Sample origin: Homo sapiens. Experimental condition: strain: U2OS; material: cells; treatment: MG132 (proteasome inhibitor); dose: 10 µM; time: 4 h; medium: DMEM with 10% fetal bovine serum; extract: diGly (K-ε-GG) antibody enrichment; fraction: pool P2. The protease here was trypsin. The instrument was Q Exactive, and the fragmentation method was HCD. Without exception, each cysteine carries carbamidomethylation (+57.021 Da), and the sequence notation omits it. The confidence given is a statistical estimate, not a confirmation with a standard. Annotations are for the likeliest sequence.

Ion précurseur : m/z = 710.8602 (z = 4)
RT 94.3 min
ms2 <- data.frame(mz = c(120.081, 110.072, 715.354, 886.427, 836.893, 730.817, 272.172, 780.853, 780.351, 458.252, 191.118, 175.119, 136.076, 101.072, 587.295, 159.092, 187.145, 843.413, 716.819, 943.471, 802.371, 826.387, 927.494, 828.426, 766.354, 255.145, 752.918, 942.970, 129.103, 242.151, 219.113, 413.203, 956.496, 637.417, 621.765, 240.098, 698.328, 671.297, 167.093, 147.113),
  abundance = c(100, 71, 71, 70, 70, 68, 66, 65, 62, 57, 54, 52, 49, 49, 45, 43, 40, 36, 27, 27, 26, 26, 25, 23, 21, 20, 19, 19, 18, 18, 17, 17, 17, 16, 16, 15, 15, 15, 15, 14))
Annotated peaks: 175.119 y1+ +R, 272.172 y2+ +P, 458.252 y3+ +W, 587.295 y4+ +E, 715.354 y5+ +Q, 843.413 y6+ +Q, 956.496 y7+ +L, 219.113 b2+ +AF, 730.817 b13++, 780.351 b14++ +V, 836.893 b15++ +I, 886.427 b16++ +V, 942.970 b17++ +L, 255.145 y2-NH3+, 698.328 y5-NH3+, 826.387 y6-NH3+, 413.203 y6-H2O++, 191.118 a2+, 242.151 internal-LQ, 101.072 immonium Q, 110.072 immonium H, 120.081 immonium F, 159.092 immonium W, 780.853 b14++ isotope, 943.471 b17++ isotope
Peptide matches:
1. AFTDNRDDM[Oxidation]ALGHVIVLLQQEWPR (confidence 99%)
Precursor error: +1.5 ppm
Share of listed intensity explained: 77%
Backbone bonds with an ion: 12 of 23
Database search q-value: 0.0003
Measured neutral mass: 2839.412 Da